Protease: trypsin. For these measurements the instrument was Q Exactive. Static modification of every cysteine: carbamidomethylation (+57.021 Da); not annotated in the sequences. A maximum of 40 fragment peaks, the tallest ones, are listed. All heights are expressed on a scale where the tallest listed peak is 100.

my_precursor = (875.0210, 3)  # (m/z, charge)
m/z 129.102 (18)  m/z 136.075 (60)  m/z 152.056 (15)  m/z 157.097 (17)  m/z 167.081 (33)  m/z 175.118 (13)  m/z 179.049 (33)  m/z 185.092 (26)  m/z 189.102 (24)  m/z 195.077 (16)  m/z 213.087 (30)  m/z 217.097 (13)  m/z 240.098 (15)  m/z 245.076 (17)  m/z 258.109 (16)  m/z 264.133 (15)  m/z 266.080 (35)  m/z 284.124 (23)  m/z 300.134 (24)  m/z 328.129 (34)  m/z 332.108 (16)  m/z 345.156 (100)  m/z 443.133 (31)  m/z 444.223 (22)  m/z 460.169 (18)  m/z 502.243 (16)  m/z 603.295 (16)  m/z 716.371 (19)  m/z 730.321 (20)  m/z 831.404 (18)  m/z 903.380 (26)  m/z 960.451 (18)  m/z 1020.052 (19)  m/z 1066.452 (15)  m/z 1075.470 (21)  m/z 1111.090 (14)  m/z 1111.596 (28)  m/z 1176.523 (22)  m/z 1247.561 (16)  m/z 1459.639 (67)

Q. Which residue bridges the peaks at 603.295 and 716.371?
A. Difference 113.076, in line with leucine or isoleucine (L/I) (residue mass 113.084).

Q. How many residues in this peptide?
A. 22 residues long.

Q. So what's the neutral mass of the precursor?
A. Take the m/z, subtract 1.00728, multiply what remains by 3, and you get 2622.041 Da.

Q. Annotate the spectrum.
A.
* 502.24 = y4
* 603.30 = y5
* 716.37 = y6
* 831.40 = y7
* 960.45 = y8
* 1075.47 = y9
* 1176.52 = y10
* 1247.56 = y11
* 1459.64 = y13
* 730.32 = y13(2+)
* 443.13 = b3
* 129.10 = y1-H2O
* 217.10 = b2-H3PO4
* 345.16 = b3-H3PO4
* 444.22 = b4-H3PO4
* 903.38 = b8-H3PO4
* 1066.45 = b9-H3PO4
* 185.09 = internal-PD-CO
* 213.09 = internal-PD
* 240.10 = internal-EQ-H2O
* 245.08 = internal-DE
* 258.11 = internal-EQ
* 284.12 = internal-PDA
* 332.11 = internal-SDE
* 460.17 = internal-SDEQ
* 136.08 = imm. Y

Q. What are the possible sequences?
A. S(+79.97)FQVSDEQYPDATDEDLTSHMK (prob. 0.99)

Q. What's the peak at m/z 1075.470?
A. m/z 1075.470 corresponds to y9, i.e. the last 9 residues (DEDLTSHMK), charge 1+.